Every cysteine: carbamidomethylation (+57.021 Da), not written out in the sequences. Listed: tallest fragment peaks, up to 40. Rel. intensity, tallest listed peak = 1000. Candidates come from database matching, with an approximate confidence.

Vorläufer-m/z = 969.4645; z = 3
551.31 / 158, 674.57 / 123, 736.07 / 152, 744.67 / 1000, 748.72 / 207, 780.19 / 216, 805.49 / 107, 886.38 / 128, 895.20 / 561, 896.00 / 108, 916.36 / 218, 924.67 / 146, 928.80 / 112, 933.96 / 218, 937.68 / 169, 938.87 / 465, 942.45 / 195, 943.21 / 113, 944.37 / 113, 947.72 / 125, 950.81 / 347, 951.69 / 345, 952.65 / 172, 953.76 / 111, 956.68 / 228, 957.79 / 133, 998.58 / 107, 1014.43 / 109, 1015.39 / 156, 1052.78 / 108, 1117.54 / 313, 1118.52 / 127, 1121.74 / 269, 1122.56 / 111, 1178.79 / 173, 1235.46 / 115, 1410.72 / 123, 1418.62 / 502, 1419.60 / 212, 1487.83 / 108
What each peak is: 805.49 y7 | 895.20 y16²⁺ | 1117.54 b10 | 1410.72 b13 | 1121.74 b21-H2O²⁺ | 748.72 y6 or y13²⁺ | 1118.52 b10 13C
Sequence: DLQGM[Oxidation]EGEKLPPVPFAQTFGTN[Deamidated]LEDR
Est. probability: 0.25
Alternatives: DLQGM[Oxidation]EGEKLPPVPFAQ[Deamidated]TFGTNLEDR, probability 0.15; DLQGM[Oxidation]EGEKLPPVPFAQTFGTNLEDR at M+1, probability 0.05
Precursor neutral mass: 2905.372 Da

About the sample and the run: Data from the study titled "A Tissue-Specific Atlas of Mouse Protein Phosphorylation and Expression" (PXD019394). The biological material was derived from Mus musculus. Proteolytic enzyme: trypsin. MS/MS on LTQ Orbitrap, fragmentation by CID. Fragment m/z values are accurate only to about 0.5.